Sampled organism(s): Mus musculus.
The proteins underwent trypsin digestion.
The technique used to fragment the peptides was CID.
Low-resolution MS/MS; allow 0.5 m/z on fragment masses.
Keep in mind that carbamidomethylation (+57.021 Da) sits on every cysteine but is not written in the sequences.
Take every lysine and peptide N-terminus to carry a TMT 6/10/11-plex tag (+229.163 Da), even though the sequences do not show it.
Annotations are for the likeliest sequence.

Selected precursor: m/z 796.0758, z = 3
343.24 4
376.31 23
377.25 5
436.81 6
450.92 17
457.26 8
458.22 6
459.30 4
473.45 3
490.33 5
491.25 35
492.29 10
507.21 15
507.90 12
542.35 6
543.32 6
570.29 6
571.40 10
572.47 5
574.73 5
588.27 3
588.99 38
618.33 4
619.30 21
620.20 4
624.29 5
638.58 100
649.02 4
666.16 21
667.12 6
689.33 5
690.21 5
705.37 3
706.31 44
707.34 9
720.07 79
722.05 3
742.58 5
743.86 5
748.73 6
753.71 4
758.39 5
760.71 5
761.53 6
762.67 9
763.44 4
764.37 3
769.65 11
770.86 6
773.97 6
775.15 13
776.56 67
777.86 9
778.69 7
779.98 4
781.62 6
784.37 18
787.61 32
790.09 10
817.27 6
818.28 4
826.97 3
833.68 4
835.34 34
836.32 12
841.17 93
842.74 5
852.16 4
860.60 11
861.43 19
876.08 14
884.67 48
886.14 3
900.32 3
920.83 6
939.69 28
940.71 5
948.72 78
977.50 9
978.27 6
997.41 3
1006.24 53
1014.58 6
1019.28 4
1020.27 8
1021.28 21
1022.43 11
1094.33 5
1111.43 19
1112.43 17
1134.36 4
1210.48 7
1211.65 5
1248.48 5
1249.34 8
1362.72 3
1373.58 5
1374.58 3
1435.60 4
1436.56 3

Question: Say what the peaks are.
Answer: b_8++ = 638.58, b_11++ = 841.17, b_9++ = 720.07, b_13++ or y_6 = 948.72, b_10++ = 776.56, b_14++ = 1006.24, b_12++ = 884.67, y_4 = 706.31, b_7++ = 588.99, y_2 = 491.25, y_5 = 835.34, b_13-H2O++ = 939.69, y_1 = 376.31, b_3 = 666.16, y_3 = 619.30, y_12++ = 861.43, y_7 = 1111.43, b_5++ = 450.92, b_6++ = 507.21, y_5 13C = 836.32, y_2 13C = 492.29, precursor-H2O+++ = 790.09, y_4 13C = 707.34, y_8 = 1210.48, b_3 13C = 667.12, y_9 = 1373.58, y_10++ = 743.86, y_4-NH3 = 689.33, y_1 13C = 377.25, y_8 13C = 1211.65, y_3 13C = 620.20, y_9 13C = 1374.58, b_5 = 900.32

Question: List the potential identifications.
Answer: CFEPHLYVYIESQDK
Conf.: high, 99%
Alternative assignments: nothing close

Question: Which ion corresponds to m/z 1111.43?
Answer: m/z 1111.43: y_7, the last 7 residues (YIESQDK), charge 1+.

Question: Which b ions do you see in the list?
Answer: b3, b5, b6, b7, b8, b9, b10, b11, b12 and b14.

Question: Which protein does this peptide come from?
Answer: Vacuolar protein sorting-associated protein 53 homolog (Vps53, Q8CCB4), residues 424 to 438.